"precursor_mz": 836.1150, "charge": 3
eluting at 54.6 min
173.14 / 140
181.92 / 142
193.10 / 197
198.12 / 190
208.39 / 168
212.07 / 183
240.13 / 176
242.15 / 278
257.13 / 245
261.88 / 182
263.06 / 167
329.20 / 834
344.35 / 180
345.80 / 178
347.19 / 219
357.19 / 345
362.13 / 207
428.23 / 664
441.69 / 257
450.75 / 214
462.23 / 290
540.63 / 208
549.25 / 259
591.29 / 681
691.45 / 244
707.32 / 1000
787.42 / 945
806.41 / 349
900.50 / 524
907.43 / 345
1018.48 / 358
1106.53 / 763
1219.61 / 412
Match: [+57.0215]-LWAYLTIQQLLAQTVSASDAEK
Estimated confidence: about even
Interpreted peaks: {"IQ internal": 242.15, "QQ internal": 257.13, "a2": 329.20, "y3": 347.19, "b2": 357.19, "b3": 428.23, "y4": 462.23, "y5": 549.25, "b4": 591.29, "y7": 707.32, "b6-H2O": 787.42, "b7-H2O": 900.50, "y9": 907.43, "y10-NH3": 1018.48, "y11": 1106.53, "y12": 1219.61}

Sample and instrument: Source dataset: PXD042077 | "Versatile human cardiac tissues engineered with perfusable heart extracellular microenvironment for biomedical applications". Sample organism: Sus scrofa domesticus. Experimental condition: material: decellularized heart extracellular matrix hydrogel. Digestion protease: trypsin. MS2 spectra: HCD, acquired on Q Exactive HF.